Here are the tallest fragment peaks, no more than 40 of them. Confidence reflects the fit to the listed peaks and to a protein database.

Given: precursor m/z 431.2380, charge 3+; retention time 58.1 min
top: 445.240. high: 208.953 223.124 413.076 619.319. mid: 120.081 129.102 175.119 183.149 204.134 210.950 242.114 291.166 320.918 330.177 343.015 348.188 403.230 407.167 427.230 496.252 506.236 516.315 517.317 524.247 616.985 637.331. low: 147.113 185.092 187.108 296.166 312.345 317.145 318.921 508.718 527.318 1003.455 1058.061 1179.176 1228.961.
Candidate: EGTHVLPLPGSGK
Match probability: 99%
Modifications: none
Chemical formula: C57H94N16O18
Precursor error: -0.8 ppm
Cleavages seen: 7 of 12
What each peak is:
147.11: y1
204.13: y2
291.17: y3
348.19: y4
445.24: y5
223.12: y5++
524.25: b5
637.33: b6
129.10: y1-H2O
187.11: y2-NH3
330.18: y4-H2O
427.23: y5-H2O
407.17: b4-H2O
506.24: b5-H2O
619.32: b6-H2O
496.25: a5
242.11: internal-PGS

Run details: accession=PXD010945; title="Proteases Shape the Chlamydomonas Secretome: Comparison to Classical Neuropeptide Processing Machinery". The origin of the sample is Chlamydomonas reinhardtii. Conditions of this sample: material: soluble secretome of mating gametes; extract: SDS-PAGE gel slice, tryptic digest. The enzyme used for digestion was trypsin. These spectra were measured on Orbitrap Fusion.